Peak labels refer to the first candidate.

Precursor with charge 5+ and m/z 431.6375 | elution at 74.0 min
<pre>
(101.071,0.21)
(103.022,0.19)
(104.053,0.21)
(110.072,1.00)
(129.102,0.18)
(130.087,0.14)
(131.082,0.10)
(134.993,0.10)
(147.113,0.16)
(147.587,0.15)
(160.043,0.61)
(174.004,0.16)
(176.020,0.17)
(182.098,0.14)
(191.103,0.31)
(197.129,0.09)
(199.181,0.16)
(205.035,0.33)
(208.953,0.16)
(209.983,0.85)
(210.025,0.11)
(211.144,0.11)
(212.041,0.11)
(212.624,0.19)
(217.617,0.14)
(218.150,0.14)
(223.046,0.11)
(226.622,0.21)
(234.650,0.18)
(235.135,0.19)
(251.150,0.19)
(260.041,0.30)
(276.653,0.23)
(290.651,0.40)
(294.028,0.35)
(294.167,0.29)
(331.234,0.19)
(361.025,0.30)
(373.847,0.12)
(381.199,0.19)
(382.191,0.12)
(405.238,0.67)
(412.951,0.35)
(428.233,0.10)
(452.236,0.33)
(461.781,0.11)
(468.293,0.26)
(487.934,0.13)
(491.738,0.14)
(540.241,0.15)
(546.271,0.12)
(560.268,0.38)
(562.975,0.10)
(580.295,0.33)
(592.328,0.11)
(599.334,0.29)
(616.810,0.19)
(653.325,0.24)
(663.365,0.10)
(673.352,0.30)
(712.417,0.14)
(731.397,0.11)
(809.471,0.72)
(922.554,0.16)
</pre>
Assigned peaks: y1 = 147.113 | y2 = 218.150 | y3 = 331.234 | y4 = 468.293 | y4(2+) = 234.650 | y5 = 599.334 | y6 = 712.417 | y7 = 809.471 | y7(2+) = 405.238 | y8 = 922.554 | y8(2+) = 461.781 | y13(2+) = 731.397 | y13(3+) = 487.934 | b2 = 294.167 | b2(2+) = 147.587 | b3 = 381.199 | b3(2+) = 191.103 | b4 = 452.236 | b4(2+) = 226.622 | b5 = 580.295 | b5(2+) = 290.651 | b9(2+) = 491.738 | b10(2+) = 560.268 | b10(3+) = 373.847 | b11(2+) = 616.810 | b12(2+) = 673.352 | y1-H2O = 129.102 | y1-NH3 = 130.087 | b3-H2O(2+) = 182.098 | b4-H2O(2+) = 217.617 | parent-NH3(5+) = 428.233 | internal IP = 211.144 | internal HI = 251.150 | internal LMH = 382.191 | internal PLMHL = 592.328 | internal PLMHLA = 663.365 | Imm-Q = 101.071 | Imm-M = 104.053 | Imm-H = 110.072
Potential peptides:
1. RHSAQLSSDHIIPLMHLAK | 99%
Mods: none
Calculated mass: 2153.1528 Da
Intensity explained: 62%
Protein: Zinc finger protein 106 (ZNF106, Q9H2Y7)
Protein positions: 935-953
Taxon: Homo sapiens
Stretches of unproven order: R1-H2, S7-D9

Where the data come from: The sample is from Homo sapiens. Peptides were produced with trypsin as the protease. The method of fragmentation was HCD.